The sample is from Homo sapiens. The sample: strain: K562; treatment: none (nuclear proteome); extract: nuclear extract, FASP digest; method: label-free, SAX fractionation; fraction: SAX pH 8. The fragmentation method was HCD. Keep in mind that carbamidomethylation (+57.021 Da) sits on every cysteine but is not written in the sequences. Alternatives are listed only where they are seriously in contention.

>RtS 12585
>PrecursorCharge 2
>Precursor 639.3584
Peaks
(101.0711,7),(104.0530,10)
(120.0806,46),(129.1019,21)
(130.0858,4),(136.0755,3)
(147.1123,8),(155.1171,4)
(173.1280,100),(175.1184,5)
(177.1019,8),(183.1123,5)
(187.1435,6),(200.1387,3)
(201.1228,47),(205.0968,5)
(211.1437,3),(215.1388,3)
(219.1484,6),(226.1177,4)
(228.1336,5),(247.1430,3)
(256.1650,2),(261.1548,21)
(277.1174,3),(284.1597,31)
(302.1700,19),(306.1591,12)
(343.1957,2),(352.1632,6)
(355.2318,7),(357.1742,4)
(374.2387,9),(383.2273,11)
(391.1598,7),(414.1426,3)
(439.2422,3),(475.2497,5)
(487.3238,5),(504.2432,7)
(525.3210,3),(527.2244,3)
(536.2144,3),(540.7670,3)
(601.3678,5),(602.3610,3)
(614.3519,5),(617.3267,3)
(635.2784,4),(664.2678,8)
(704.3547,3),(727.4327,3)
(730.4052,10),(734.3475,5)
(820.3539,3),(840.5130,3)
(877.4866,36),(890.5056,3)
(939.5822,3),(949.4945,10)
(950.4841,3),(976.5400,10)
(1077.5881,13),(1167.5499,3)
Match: SLTVFENLINK, 99%
Precursor error: -0.4 ppm
Bond coverage: 9 of 10
Organism: Homo sapiens
Order not fixed by the main ion series: S1-L2
Explained peaks: 147.1123 is y1 +K, 261.1548 is y2 +N, 374.2387 is y3 +I, 487.3238 is y4 +L, 601.3678 is y5 +N, 730.4052 is y6 +E, 877.4866 is y7 +F, 439.2422 is y7(2+), 976.5400 is y8 +V, 1077.5881 is y9 +T, 201.1228 is b2 +SL, 302.1700 is b3 +T, 129.1019 is y1-H2O, 130.0858 is y1-NH3, 183.1123 is b2-H2O, 284.1597 is b3-H2O, 383.2273 is b4-H2O, 173.1280 is a2, 187.1435 is int LT-CO, 200.1387 is int NL-CO, 215.1388 is int LT, 219.1484 is int VF-CO, 228.1336 is int NL, 247.1430 is int VF, 277.1174 is int FE, 357.1742 is int ENL, 391.1598 is int FEN, 504.2432 is int FENL, 120.0806 is immonium F